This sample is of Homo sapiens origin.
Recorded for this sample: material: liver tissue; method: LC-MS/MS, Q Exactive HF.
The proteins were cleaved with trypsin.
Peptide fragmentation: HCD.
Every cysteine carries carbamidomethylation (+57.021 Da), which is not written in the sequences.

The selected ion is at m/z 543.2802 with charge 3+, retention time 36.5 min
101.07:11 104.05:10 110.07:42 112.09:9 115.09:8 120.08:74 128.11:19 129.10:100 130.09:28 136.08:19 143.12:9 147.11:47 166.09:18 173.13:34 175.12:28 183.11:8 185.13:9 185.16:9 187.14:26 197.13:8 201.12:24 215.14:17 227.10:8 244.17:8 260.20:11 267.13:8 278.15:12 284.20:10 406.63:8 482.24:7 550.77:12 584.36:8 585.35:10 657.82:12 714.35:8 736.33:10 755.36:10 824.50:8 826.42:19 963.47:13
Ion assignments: 147.11 [y(1) +K]; 278.15 [y(2) +M]; 826.42 [y(8)]; 963.47 [y(9) +H]; 482.24 [y(9)^2]; 550.77 [y(10)^2 +H]; 657.82 [y(12)^2 +VD]; 201.12 [b(2) +VT]; 129.10 [y(1)-H2O]; 130.09 [y(1)-NH3]; 183.11 [b(2)-H2O]; 173.13 [a(2)]; 187.14 [int. TI-CO]; 197.13 [int. TI-H2O]; 215.14 [int. TI]; 104.05 [M immonium]; 110.07 [H immonium]; 120.08 [F immonium]
What it could be: {"VTIVDHHAATASFMK": "99%"}
Elemental formula: C72H114N20O21S
Explained intensity: 67%
Cleavages seen: 7 of 14
Protein match: Nitric oxide synthase 3 (NOS3, P29474)
Residues: 415-429
Organism: Homo sapiens
Observed mass: 1626.819 Da